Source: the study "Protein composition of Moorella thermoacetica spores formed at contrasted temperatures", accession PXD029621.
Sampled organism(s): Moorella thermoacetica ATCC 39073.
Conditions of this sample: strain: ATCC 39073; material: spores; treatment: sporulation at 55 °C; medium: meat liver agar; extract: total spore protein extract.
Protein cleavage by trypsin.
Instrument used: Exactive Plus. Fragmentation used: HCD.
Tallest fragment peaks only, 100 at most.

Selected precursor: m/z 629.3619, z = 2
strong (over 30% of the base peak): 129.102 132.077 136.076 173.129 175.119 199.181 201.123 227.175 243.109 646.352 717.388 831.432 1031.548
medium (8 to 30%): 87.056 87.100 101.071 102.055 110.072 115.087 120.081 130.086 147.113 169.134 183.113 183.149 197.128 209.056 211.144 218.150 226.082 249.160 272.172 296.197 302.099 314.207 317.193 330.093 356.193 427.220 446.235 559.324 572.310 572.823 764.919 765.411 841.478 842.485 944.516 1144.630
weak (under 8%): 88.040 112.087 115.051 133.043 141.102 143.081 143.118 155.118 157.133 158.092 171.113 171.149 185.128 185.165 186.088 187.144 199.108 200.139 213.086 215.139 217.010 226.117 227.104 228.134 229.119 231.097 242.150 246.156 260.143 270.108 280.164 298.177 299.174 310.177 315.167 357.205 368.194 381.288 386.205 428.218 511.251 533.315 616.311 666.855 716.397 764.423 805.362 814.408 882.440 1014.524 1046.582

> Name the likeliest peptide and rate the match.
ILSLNASIEAAR - 99%

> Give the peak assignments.
87.06 = imm. N, 102.06 = imm. E, 112.09 = imm. R-NH3, 115.09 = int(AA-CO), 143.08 = int(AA), 158.09 = y1-NH3, 173.13 = int(LS-CO), 175.12 = y1, 183.11 = int(LS-H2O), 186.09 = int(NA), 199.18 = a2, 200.14 = int(LN-CO), 201.12 = int(LS), 227.18 = b2, 228.13 = int(LN), 246.16 = y2, 296.20 = b3-H2O, 314.21 = b3, 315.17 = y6-NH3(2+), 317.19 = y3, 386.21 = int(SLNA), 446.24 = y4, 559.32 = y5, 572.82 = y11(2+), 646.35 = y6, 717.39 = y7, 814.41 = y8-NH3, 831.43 = y8, 944.52 = y9, 1014.52 = y10-NH3, 1031.55 = y10, 1144.63 = y11

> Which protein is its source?
Methyl-accepting chemotaxis sensory transducer (Moth_0572, Q2RKY7), residues 185 to 196; it is shared, with other genes numbering 1.